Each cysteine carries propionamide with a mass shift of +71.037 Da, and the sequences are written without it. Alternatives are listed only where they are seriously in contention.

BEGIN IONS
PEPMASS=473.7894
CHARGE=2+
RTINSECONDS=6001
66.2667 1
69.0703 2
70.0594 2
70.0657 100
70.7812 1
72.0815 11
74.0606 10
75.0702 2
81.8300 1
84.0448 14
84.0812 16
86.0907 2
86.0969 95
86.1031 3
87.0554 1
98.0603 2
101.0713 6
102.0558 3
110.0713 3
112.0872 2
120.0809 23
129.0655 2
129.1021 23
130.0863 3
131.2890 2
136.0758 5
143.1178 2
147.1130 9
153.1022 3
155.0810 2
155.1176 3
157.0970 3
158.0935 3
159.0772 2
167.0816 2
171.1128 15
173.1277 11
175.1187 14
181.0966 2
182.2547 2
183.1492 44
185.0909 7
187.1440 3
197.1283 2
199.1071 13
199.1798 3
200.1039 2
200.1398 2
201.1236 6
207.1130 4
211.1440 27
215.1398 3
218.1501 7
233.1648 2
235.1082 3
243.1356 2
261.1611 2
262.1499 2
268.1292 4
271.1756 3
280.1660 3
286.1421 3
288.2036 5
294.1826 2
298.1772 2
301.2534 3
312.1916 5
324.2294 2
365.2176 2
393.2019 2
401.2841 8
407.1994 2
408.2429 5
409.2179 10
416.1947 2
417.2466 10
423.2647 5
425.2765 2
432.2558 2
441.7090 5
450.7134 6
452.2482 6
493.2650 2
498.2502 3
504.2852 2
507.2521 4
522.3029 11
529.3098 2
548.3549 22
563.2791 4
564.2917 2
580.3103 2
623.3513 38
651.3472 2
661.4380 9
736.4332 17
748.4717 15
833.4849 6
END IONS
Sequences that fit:
1) IPLTLFSR | toss-up
2) LPLTLFSR | toss-up
I/L variants: identical fragment masses.
Measured neutral mass: 945.564 Da
Explained peaks (best match): {"175.1187": "y1", "262.1499": "y2", "409.2179": "y3", "522.3029": "y4", "623.3513": "y5", "736.4332": "y6", "833.4849": "y7", "417.2466": "y7^2", "211.1440": "b2", "324.2294": "b3", "425.2765": "b4", "158.0935": "y1-17", "408.2429": "y7-18^2", "183.1492": "a2", "187.1440": "internal LT-28", "197.1283": "internal LT-18", "207.1130": "internal FS-28", "215.1398": "internal LT", "233.1648": "internal LF-28", "235.1082": "internal FS", "261.1611": "internal LF", "294.1826": "internal PLT-18", "312.1916": "internal PLT", "70.0657": "immonium P", "74.0606": "immonium T", "86.0969": "immonium L/I", "112.0872": "immonium R-17", "120.0809": "immonium F"}
Another precursor seems to contribute: TPSLFILR (2+), giving b2 199.1071, y2 288.2036, y3 401.2841, y4 548.3549, y5 661.4380, y6 748.4717

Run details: Conditions of this sample: method: Q Exactive HF. Digestion protease: trypsin. Fragmentation: HCD.